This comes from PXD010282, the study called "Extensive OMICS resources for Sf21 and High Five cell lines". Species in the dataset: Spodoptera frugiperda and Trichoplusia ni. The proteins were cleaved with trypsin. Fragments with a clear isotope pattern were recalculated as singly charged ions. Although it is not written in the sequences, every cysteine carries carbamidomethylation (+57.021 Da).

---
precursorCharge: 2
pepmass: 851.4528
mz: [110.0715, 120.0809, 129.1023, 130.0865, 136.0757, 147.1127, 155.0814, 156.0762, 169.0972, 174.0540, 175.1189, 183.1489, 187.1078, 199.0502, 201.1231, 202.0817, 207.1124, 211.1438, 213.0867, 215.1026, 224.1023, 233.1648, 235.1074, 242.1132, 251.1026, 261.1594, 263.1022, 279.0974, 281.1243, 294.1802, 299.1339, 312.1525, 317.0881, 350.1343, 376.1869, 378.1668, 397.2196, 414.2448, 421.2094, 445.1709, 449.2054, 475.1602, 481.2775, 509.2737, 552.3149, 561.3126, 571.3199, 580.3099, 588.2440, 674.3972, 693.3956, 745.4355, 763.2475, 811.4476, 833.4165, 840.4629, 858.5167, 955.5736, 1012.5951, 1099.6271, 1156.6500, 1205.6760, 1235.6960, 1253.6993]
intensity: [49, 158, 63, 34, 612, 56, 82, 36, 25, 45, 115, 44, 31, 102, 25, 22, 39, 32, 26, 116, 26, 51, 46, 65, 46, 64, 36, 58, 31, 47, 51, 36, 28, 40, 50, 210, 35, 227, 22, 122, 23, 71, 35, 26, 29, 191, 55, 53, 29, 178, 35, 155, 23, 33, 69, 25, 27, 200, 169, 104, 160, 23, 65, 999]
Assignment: VDYAPGSGPLALFPAAR (99%)
PTMs: none
Elemental formula: C79H120N20O22
Intensity explained: 78%
Backbone bonds with an ion: 13 of 16
Measured neutral mass: 1700.891 Da
Residues the ladder does not order: V1-D2, P14-A16
Peak assignments:
175.1189 → y1
414.2448 → y4
561.3126 → y5
674.3972 → y6
745.4355 → y7
858.5167 → y8
955.5736 → y9
1012.5951 → y10
1099.6271 → y11
1156.6500 → y12
1253.6993 → y13
215.1026 → b2
378.1668 → b3
449.2054 → b4
397.2196 → y4-17
1235.6960 → y13-18
187.1078 → a2
421.2094 → a4
155.0814 → internal-PG
169.0972 → internal-AP
183.1489 → internal-PL-28
202.0817 → internal-GSG
207.1124 → internal-YA-28
211.1438 → internal-PL
224.1023 → internal-PGS-18
233.1648 → internal-LF-28
235.1074 → internal-YA
242.1132 → internal-PGS
251.1026 → internal-DY-28
261.1594 → internal-LF
279.0974 → internal-DY
299.1339 → internal-PGSG
350.1343 → internal-DYA
509.2737 → internal-PGSGPL
120.0809 → F immonium
136.0757 → Y immonium